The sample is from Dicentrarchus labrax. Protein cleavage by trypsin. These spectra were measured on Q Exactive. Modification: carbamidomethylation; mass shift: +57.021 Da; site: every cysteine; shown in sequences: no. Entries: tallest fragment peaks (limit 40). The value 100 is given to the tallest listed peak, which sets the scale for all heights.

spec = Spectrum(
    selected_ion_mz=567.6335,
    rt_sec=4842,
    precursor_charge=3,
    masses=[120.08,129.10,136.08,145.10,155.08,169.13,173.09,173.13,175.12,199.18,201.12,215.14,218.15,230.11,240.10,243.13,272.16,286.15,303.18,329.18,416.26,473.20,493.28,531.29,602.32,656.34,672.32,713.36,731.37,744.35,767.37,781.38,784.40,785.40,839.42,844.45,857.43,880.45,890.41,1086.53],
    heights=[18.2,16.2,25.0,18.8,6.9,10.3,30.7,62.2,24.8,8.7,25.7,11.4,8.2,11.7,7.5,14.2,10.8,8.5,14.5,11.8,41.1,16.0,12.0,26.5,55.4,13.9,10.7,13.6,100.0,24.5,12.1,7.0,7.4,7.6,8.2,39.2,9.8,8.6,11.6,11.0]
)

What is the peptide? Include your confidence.
TAVTQQDLIEADLQR (99%)

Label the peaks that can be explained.
- 731.37: y6
- 173.13: internal VT-CO
- 602.32: y5
- 416.26: y3
- 844.45: y7
- 173.09: b2
- 531.29: y4
- 201.12: internal VT
- 175.12: y1
- 744.35: b7
- 145.10: a2
- 473.20: internal TQQD
- 303.18: y2
- 243.13: internal IE
- 713.36: y6-H2O
- 329.18: internal VTQ
- 230.11: internal TQ
- 215.14: internal IE-CO
- 272.16: b3
- 857.43: b8
- 286.15: y2-NH3
- 839.42: b8-H2O
- 155.08: b2-H2O

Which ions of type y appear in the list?
y1, y2, y3, y4, y5, y6 and y7.